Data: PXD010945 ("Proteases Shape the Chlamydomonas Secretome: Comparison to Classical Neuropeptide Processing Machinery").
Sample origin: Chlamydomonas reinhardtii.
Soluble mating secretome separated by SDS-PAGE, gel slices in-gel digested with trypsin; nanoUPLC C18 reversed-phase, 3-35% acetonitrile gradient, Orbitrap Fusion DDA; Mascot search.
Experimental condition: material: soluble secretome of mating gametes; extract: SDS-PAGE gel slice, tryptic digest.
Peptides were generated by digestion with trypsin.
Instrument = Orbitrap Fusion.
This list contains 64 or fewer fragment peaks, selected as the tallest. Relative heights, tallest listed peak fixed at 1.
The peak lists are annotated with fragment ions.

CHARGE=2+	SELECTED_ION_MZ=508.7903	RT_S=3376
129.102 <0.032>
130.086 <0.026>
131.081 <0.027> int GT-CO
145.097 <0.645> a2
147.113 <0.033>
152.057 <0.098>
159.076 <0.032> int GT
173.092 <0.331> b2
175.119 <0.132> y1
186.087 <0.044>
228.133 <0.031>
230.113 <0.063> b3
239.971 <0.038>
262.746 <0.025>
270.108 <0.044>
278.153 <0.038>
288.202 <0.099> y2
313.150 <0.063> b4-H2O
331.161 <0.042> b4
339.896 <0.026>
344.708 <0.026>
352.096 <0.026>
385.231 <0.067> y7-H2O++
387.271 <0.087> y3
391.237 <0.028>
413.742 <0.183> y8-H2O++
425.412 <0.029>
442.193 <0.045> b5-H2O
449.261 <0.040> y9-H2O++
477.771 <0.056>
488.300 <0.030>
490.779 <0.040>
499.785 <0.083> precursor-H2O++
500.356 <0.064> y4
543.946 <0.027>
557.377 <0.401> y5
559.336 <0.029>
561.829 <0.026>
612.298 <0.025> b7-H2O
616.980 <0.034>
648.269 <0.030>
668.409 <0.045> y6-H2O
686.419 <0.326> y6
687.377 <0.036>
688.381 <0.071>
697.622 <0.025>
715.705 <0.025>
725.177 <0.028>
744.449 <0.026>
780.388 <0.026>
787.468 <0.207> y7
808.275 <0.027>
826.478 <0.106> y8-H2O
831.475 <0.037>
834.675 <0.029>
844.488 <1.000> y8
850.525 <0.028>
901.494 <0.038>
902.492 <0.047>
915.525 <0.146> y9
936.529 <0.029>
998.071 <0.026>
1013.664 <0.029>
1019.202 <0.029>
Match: TAGTEGLVLR
Conf.: almost certain
Next best: none in contention
PTMs: none | Chemical formula: C43H77N13O15 | Calculated mass: 1015.5662 Da | Matched intensity: 76% | Neutral mass: 1015.566 Da | Stretches of unproven order: none